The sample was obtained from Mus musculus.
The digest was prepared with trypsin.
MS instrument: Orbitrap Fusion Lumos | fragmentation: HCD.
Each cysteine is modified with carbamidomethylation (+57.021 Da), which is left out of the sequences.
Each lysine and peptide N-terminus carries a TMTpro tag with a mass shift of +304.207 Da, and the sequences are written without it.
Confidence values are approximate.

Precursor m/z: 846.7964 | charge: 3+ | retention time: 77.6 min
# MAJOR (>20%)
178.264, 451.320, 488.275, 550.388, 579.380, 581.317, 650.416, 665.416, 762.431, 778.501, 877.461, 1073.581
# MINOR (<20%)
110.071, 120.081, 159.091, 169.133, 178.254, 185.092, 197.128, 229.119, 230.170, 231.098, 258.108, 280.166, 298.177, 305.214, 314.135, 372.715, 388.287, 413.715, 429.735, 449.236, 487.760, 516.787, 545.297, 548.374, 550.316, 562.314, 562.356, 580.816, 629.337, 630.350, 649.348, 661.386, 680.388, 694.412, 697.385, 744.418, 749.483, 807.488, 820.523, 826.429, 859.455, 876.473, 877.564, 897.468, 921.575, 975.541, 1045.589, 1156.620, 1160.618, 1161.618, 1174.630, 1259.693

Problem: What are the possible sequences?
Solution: NTELDPVTTEEQVLDVK
Probability: 99%

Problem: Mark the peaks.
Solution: [(169.133, "PV-CO internal"), (197.128, "PV internal"), (229.119, "LD internal"), (231.098, "TE internal"), (258.108, "EQ internal"), (280.166, "PVT-H2O internal"), (298.177, "PVT internal"), (305.214, "cleaved tag"), (451.320, "y1"), (550.388, "y2"), (649.348, "b3"), (665.416, "y3"), (744.418, "b4-H2O"), (762.431, "b4"), (778.501, "y4"), (859.455, "b5-H2O"), (877.461, "b5"), (877.564, "y5"), (1045.589, "a7"), (1073.581, "b7"), (1156.620, "b8-H2O"), (1174.630, "b8")]